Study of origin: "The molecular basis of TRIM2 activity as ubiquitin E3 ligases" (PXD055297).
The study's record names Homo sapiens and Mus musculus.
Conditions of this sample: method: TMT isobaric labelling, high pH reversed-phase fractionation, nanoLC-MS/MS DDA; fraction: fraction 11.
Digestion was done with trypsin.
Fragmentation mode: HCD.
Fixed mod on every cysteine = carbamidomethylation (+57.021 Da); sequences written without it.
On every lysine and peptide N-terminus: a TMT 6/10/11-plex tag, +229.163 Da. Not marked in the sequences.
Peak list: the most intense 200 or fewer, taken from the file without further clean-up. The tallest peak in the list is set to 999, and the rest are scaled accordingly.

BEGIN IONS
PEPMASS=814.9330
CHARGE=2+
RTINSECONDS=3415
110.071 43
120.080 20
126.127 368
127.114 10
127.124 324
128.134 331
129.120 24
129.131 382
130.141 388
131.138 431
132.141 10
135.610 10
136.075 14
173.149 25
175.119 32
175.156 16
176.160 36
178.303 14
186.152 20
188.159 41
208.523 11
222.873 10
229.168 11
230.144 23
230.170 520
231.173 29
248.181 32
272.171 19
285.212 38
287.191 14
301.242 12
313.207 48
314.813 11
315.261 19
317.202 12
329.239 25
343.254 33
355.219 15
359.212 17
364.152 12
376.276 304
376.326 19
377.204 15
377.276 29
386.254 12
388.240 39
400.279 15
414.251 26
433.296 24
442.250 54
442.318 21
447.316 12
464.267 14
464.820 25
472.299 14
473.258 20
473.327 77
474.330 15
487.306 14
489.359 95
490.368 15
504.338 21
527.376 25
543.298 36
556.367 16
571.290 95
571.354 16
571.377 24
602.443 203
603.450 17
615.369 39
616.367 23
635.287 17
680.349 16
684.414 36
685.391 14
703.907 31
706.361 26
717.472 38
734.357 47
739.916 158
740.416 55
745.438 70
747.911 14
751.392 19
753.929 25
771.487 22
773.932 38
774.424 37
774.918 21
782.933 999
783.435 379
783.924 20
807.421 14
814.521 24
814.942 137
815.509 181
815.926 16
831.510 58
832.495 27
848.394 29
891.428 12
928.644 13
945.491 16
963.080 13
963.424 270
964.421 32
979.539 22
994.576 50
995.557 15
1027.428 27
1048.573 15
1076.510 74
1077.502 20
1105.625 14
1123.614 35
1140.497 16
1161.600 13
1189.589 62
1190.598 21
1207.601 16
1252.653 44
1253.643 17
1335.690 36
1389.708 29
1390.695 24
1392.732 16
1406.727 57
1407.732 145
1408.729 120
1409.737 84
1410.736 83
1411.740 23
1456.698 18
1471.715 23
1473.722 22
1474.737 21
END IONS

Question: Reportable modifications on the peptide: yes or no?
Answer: Yes, it is modified: oxidation on M1.

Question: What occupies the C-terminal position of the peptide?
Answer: K (lysine).

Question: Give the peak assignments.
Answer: 376.276 y1 +K; 489.359 y2 +L; 602.443 y3 +L; 717.472 y4 +D; 831.510 y5 +N; 994.576 y6 +Y; 1123.614 y7 +E; 1252.653 y8 +E; 377.204 b1 +M[Oxidation]; 635.287 b3 +EE; 1027.428 b6 +YND; 1140.497 b7 +L; 442.250 b2-CH4SO; 571.290 b3-CH4SO; 734.357 b4-CH4SO; 848.394 b5-CH4SO; 963.424 b6-CH4SO; 1076.510 b7-CH4SO; 1189.589 b8-CH4SO; 782.933 prec-CH4SO^2; 136.075 immonium Y; 230.170 whole tag; 126.127 reporter ion; 127.124 reporter ion; 128.134 reporter ion; 129.131 reporter ion; 130.141 reporter ion; 131.138 reporter ion; 132.141 reporter ion+i; 231.173 whole tag+i; 377.276 y1+i; 490.368 y2+i; 603.450 y3+i; 783.435 prec-CH4SO^2+i; 964.421 b6-CH4SO+i; 1190.598 b8-CH4SO+i

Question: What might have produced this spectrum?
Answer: M[Oxidation]EEYNDLLK, probability 0.99

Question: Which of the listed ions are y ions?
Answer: y1, y2, y3, y4, y5, y6, y7 and y8.

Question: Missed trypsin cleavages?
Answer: No.